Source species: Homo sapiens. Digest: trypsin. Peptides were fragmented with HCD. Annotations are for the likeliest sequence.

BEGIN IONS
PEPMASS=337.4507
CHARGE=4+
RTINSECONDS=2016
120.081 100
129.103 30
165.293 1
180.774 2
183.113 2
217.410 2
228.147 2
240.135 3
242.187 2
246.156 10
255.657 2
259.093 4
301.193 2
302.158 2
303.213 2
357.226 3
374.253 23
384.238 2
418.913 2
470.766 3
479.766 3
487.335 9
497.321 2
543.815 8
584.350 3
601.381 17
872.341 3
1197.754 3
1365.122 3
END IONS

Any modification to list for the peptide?
None to report.

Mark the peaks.
y2 +RK 303.213; y3 +A 374.253; y4 +I 487.335; y5 +N 601.381; y5++ 301.193; y8++ +EEV 479.766; y9++ +K 543.815; y1-H2O 129.103; y3-NH3 357.226; y5-NH3 584.350; y8-H2O++ 470.766; AR internal 228.147; LK internal 242.187; EE internal 259.093; imm F 120.081

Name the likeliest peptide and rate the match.
* FLKEEVNIARK [99%]

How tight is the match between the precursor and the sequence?
Compared with the calculated m/z (337.4502), the error amounts to +1.4 ppm.

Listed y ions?
y2, y3, y4, y5, y8 and y9.

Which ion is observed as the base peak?
The peak at m/z 120.081 is the ion imm F, which here means the immonium ion of phenylalanine.

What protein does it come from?
Neuronal-specific septin-3 (SEPTIN3, Q9UH03), residues 153 to 163.